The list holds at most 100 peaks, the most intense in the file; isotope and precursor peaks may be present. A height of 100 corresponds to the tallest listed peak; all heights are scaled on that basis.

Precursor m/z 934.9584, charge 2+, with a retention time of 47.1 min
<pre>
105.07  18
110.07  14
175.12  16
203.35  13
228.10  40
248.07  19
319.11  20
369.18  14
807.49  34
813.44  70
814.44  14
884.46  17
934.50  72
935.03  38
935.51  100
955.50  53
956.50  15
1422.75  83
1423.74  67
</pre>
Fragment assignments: 175.12: y1, 813.44: y7, 884.46: y8, 955.50: y9, 1422.75: y14, 248.07: b2, 319.11: b3, 369.18: int PAAE, 814.44: y7 iso1, 956.50: y9 iso1
Matches:
  SC(cam)AQPAAEVAAPGWAQVR (very likely, 90%)
Mods: carbamidomethylation on C2 | Mass error: +1.2 ppm | Bond coverage: 7 of 17 | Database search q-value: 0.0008 | Source protein: Extracellular serine/threonine protein kinase FAM20C (FAM20C, Q8IXL6) | Taxon: Homo sapiens | Neutral mass: 1867.902 Da | Stretches of unproven order: S1-C2, P5-V9, P12-V17

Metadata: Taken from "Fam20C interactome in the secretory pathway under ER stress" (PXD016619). The sample was sourced from Homo sapiens. The study asks how the secretory pathway kinase Fam20C acts during ER stress. HepG2 cells expressing FLAG-tagged Fam20C were treated with DMSO or thapsigargin, and Fam20C-interacting proteins were immunoprecipitated and identified by LC-MS/MS. PDI immunoprecipitates were also analysed to map phosphorylation sites. Anti-FLAG immunoprecipitation from HepG2 lysates, SDS-PAGE, in-gel trypsin digestion; nano-LC on C18 column, Q Exactive, data-dependent top-20 HCD, positive mode. Recorded for this sample: strain: HepG2; material: cells; genotype: FLAG-tagged Fam20C overexpression; extract: anti-FLAG immunoprecipitation, in-gel digest. The enzyme used for digestion was trypsin. Fragmentation was carried out by HCD, with Q Exactive as the instrument.